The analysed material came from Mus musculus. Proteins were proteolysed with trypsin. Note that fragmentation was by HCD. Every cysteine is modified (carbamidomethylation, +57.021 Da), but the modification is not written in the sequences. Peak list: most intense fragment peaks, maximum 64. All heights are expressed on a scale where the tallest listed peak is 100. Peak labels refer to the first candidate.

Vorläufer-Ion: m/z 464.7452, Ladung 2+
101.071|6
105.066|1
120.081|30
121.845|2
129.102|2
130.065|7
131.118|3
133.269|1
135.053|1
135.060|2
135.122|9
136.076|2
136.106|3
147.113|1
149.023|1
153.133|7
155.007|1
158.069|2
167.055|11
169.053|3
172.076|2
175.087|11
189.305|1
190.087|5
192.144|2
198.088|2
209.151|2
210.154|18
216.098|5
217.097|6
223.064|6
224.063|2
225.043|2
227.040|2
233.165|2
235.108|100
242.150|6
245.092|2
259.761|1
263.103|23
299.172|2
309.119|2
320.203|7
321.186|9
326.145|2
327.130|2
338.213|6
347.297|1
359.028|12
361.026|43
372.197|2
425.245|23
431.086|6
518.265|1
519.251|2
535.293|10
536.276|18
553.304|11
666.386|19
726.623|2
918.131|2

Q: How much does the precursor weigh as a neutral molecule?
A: Taking the proton mass 1.00728 off the m/z and then multiplying by 2 gives 927.476 Da.

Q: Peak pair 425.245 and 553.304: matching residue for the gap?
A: Observed 128.059, residue mass 128.059, matched to glutamine (Q).

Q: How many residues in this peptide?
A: Number of residues: 8.

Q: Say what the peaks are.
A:
ion	m/z
y1 +K(+6)	153.133
y2 +G	210.154
y3 +Q	338.213
y4 +S	425.245
y5 +Q	553.304
y6 +L	666.386
b2 +DF	263.103
y1-H2O	135.122
y1-NH3	136.106
y2-H2O	192.144
y3-H2O	320.203
y3-NH3	321.186
y5-H2O	535.293
y5-NH3	536.276
b2-H2O	245.092
a2	235.108
internal-QS-H2O	198.088
internal-QS	216.098
internal-LQ	242.150
imm(Q)	101.071
imm(F)	120.081

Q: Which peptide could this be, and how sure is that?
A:
#1 DFLQSQGK(+6) (very strong, 99%)

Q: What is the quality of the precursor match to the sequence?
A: Referenced to the computed m/z of 464.7451, the error is +0.1 ppm.

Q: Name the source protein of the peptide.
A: Aminopeptidase B (Rnpep, Q8VCT3), residues 593 to 600.

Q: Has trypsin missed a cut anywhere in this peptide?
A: There are none.